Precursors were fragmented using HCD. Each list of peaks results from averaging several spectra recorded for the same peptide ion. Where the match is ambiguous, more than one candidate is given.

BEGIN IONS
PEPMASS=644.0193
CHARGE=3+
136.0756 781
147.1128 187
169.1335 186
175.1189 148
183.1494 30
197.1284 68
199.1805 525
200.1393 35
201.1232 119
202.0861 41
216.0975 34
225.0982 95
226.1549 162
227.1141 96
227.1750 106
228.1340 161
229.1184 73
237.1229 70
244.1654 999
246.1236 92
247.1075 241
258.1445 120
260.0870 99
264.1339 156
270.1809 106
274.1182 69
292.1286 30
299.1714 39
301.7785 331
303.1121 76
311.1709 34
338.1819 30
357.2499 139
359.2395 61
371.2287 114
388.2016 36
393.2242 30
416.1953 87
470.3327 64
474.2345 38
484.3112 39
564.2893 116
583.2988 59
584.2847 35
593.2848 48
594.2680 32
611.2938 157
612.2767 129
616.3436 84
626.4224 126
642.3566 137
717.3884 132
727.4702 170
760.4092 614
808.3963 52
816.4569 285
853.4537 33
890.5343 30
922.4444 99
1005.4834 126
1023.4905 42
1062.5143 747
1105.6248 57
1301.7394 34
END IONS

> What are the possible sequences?
QYLSHPVNTYTGVLLPK
How sure: 99%

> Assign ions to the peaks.
136.0756  imm Y
147.1128  y1
226.1549  y2-H2O
244.1654  y2
258.1445  int(TGV)
264.1339  a2
270.1809  int(GVL)
274.1182  b2-H2O
292.1286  b2
311.1709  int(PVN)
338.1819  int(LSH)
357.2499  y3
371.2287  int(TGVL)
470.3327  y4
474.2345  b4-H2O
593.2848  b10-H2O++
611.2938  b5-H2O
612.2767  b5-NH3
626.4224  y6
727.4702  y7
808.3963  b7-NH3
890.5343  y8
922.4444  b8-NH3
1023.4905  b9-NH3
1105.6248  y10
1301.7394  y12

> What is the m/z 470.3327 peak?
m/z 470.3327 corresponds to y4, i.e. the last 4 residues (LLPK), charge 1+.

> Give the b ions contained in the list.
b2.